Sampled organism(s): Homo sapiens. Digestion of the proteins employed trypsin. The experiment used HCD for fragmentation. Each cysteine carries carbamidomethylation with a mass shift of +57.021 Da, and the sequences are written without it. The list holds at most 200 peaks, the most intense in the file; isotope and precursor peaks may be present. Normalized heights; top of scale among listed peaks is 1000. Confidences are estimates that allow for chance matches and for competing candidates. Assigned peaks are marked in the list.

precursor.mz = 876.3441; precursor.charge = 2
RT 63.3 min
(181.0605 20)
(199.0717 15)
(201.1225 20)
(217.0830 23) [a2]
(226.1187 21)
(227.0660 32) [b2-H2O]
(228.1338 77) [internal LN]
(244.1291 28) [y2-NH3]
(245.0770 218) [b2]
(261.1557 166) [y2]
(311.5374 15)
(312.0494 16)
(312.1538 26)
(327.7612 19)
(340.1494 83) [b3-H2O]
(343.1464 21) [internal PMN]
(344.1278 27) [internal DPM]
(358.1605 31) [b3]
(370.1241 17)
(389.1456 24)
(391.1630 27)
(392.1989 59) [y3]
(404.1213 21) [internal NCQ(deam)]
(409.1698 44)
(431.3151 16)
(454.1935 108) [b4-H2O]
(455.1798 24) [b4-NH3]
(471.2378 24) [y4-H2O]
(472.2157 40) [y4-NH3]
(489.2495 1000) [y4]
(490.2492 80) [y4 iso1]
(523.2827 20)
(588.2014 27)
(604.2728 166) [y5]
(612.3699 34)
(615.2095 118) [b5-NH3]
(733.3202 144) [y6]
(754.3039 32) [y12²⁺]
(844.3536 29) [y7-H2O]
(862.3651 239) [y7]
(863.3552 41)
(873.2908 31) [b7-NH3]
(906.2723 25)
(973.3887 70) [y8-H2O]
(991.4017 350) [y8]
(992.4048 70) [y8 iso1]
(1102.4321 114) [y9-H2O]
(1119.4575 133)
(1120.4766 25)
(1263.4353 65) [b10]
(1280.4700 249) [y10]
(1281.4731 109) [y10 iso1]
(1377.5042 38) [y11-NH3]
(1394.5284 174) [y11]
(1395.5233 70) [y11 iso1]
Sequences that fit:
1. EDLNCQ(deam)EEEDPMNK: 75%
2. EDLN(deam)CQEEEDPMNK: 25%
These differ only in where the modification sits.
Taxon: Homo sapiens